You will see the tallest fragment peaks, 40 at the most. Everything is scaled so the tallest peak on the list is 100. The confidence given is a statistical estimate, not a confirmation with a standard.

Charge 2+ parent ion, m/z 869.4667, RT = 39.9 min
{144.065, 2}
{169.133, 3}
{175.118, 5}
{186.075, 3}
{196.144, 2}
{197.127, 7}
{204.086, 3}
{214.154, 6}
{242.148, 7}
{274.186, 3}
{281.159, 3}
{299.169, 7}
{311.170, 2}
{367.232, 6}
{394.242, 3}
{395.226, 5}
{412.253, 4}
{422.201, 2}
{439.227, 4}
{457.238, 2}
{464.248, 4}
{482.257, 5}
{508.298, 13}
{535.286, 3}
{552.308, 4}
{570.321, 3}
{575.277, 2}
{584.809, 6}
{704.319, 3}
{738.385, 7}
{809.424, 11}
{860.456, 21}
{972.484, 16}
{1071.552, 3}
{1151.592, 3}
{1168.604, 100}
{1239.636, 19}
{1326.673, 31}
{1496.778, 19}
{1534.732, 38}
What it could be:
1. QLGLSAPVYATEPVHR (almost certain, 99%)
Chemical formula: C78H124N22O23 | Precursor mass error: -1.2 ppm | Share of listed intensity explained: 78% | Bonds covered: 11 of 15 | Neutral mass: 1736.919 Da
Interpreted peaks:
ion	m/z
PV-CO internal	169.133
y1	175.118
PV internal	197.127
a2	214.154
b2	242.148
b3-H2O	281.159
b3	299.169
b4-H2O	394.242
b4-NH3	395.226
b4	412.253
b5-NH3	482.257
y4	508.298
b6-H2O	552.308
b6	570.321
y10++	584.809
y6	738.385
y7	809.424
p-H2O++	860.456
y8	972.484
y9	1071.552
y10	1168.604
y11	1239.636
y12	1326.673
y14	1496.778

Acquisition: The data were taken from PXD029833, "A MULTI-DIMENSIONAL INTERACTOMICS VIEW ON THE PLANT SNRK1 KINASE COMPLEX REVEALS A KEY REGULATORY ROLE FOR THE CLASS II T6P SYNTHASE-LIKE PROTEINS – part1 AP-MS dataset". Organism of origin: Arabidopsis thaliana. Proteolysis: trypsin.